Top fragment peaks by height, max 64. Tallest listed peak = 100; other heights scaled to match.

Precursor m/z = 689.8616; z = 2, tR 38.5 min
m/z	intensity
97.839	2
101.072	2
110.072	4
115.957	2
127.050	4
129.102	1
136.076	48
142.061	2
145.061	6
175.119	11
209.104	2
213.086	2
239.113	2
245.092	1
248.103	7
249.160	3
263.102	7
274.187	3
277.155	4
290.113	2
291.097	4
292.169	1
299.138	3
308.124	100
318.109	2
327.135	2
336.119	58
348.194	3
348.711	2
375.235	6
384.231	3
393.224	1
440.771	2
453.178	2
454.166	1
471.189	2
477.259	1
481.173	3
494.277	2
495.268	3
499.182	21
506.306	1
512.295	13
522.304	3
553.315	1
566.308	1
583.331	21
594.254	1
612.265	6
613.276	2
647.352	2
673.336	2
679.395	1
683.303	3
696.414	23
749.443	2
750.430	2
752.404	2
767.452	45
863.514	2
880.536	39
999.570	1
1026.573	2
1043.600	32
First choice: [Carbamidomethyl]-DYYLALAHTVR (60%); something unlisted (40%)
Interpreted peaks:
imm H 110.072
imm Y 136.076
a1 145.061
y1 175.119
AH internal 209.104
HT internal 239.113
YL-28 internal 249.160
y2 274.187
YL internal 277.155
y5^2 292.169
YY-28 internal 299.138
a2 308.124
b2-18 318.109
YY internal 327.135
b2 336.119
YLA internal 348.194
y6^2 348.711
y3 375.235
y7^2 384.231
ALAH internal 393.224
y8^2 440.771
a3 471.189
b3-18 481.173
y4-17 495.268
b3 499.182
y4 512.295
y9^2 522.304
y5-17 566.308
y5 583.331
b4-18 594.254
b4 612.265
y6-17 679.395
b5 683.303
y6 696.414
y7-18 749.443
y7-17 750.430
y7 767.452
y8-17 863.514
y8 880.536
y9-17 1026.573
y9 1043.600

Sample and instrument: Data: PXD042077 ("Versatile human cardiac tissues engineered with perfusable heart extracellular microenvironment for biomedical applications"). Biological source: Sus scrofa domesticus. Conditions of this sample: material: decellularized heart extracellular matrix hydrogel. Proteolysis: trypsin. The instrument was Q Exactive HF, and the fragmentation method was HCD.